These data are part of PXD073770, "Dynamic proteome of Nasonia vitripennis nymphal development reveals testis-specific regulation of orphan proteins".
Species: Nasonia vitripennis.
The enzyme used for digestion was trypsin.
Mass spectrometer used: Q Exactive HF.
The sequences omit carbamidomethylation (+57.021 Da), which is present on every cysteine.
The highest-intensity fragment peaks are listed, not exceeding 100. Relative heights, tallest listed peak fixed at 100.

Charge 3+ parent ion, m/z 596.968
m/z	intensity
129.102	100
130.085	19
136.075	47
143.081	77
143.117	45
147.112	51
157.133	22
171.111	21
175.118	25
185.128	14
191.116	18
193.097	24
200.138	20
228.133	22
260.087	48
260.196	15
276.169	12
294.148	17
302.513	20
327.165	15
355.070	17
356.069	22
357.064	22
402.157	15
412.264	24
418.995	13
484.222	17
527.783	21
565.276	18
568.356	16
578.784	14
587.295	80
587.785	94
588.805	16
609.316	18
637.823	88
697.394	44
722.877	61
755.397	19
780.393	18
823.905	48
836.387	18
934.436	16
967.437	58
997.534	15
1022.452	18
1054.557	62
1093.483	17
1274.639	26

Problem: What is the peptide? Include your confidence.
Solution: {"AASDGLGYGSNVEGVHKK": "secure, 99%"}

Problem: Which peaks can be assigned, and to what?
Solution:
129.102,y1-H2O+
130.085,y1-NH3+
136.075,Y immonium
143.081,b2+
143.117,GL-CO internal
147.112,y1+
171.111,GL internal
228.133,GLG internal
260.087,SDG internal
276.169,y5-NH3++
402.157,b5+
412.264,y3+
527.783,y10++
568.356,y5+
609.316,y11++
637.823,y12++
697.394,y6+
722.877,y14++
780.393,y15++
823.905,y16++
997.534,y9+
1054.557,y10+
1274.639,y12+

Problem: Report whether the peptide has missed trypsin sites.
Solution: n = 1; after K17.

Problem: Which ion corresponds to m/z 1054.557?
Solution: The peak at m/z 1054.557 is y10+: the last 10 residues (GSNVEGVHKK), charge 1+.

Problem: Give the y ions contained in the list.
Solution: y1, y3, y5, y6, y9, y10, y11, y12, y14, y15 and y16.

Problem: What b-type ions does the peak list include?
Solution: b2 and b5.